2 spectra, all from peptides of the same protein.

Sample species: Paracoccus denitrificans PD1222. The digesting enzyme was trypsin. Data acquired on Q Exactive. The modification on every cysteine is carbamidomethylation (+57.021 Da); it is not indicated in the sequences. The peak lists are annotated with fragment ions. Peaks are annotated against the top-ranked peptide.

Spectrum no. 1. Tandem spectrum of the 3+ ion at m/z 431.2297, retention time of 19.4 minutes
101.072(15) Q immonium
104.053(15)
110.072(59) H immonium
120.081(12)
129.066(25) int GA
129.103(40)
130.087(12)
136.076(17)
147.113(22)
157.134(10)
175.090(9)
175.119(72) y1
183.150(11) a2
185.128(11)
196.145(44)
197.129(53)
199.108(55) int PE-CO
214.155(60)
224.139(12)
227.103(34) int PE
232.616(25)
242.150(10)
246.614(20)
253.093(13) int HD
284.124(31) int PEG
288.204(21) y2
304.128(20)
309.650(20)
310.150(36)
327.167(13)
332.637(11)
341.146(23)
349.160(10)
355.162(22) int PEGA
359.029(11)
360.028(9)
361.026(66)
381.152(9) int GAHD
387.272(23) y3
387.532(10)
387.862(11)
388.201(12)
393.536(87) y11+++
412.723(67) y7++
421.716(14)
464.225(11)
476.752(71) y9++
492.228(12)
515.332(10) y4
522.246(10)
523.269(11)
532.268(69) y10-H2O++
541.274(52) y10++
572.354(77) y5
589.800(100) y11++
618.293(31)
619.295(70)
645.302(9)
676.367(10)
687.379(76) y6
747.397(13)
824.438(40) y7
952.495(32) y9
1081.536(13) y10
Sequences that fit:
- IPEGAHDGQVIR (confidence 99%)

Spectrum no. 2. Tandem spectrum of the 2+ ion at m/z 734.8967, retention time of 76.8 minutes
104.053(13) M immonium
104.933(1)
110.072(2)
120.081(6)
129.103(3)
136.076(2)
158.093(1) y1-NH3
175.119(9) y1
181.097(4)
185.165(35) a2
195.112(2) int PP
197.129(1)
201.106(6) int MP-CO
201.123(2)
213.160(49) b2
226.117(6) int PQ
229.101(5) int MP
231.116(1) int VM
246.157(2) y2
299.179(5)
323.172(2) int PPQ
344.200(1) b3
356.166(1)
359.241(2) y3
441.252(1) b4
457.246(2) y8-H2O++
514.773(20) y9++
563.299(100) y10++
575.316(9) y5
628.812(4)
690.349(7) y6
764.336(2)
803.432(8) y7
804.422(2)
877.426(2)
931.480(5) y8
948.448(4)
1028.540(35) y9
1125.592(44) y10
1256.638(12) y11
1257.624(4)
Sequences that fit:
- IVMPPQIDSELAR (confidence 99%)

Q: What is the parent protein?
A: Chaperone DnaJ domain protein (Pden_0507, A1AZC5).

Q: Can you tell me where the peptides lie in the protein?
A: IPEGAHDGQVIR (165-176), IVMPPQIDSELAR (275-287).

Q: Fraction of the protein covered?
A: 25 of its 304 residues (8%).